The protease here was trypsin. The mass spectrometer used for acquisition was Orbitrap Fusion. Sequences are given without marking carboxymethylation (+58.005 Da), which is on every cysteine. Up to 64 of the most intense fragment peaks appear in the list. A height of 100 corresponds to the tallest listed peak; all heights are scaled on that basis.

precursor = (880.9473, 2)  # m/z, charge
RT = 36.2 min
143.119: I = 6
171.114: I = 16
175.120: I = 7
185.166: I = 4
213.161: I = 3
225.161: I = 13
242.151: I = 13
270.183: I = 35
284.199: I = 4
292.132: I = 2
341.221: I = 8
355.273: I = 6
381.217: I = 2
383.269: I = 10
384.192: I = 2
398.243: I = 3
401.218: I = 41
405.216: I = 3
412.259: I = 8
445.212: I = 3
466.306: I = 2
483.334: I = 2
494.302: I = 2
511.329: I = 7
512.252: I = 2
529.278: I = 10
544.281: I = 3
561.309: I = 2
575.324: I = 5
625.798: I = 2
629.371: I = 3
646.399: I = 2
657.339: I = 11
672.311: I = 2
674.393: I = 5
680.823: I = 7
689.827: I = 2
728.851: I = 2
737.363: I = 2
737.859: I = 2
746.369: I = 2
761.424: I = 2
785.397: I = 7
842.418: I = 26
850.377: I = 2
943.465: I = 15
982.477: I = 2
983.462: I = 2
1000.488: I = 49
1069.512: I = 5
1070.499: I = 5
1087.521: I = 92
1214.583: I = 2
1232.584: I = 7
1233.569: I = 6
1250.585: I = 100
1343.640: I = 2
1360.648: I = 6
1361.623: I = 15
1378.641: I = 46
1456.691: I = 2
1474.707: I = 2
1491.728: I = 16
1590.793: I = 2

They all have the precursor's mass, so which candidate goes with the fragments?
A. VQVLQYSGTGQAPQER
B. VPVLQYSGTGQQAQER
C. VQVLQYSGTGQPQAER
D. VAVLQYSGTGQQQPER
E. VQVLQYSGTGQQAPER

Selected: D, VAVLQYSGTGQQQPER.

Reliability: almost certain
What each peak is: 175.120 y1, 401.218 y3, 529.278 y4, 657.339 y5, 785.397 y6, 842.418 y7, 943.465 y8, 1000.488 y9, 1087.521 y10, 1250.585 y11, 625.798 y11²⁺, 1378.641 y12, 689.827 y12²⁺, 1491.728 y13, 746.369 y13²⁺, 1590.793 y14, 171.114 b2, 270.183 b3, 383.269 b4, 511.329 b5, 674.393 b6, 761.424 b7, 384.192 y3-NH3, 512.252 y4-NH3, 982.477 y9-H2O, 983.462 y9-NH3, 1069.512 y10-H2O, 1070.499 y10-NH3, 1232.584 y11-H2O, 1233.569 y11-NH3, 1361.623 y12-NH3, 680.823 y12-H2O²⁺, 1474.707 y13-NH3, 737.363 y13-H2O²⁺, 737.859 y13-NH3²⁺, 494.302 b5-NH3, 143.119 a2, 355.273 a4, 483.334 a5, 646.399 a6, 185.166 internal VL-CO, 213.161 internal VL, 242.151 internal LQ, 284.199 internal AVL, 292.132 internal QY, 341.221 internal VLQ, 405.216 internal LQY, 412.259 internal AVLQ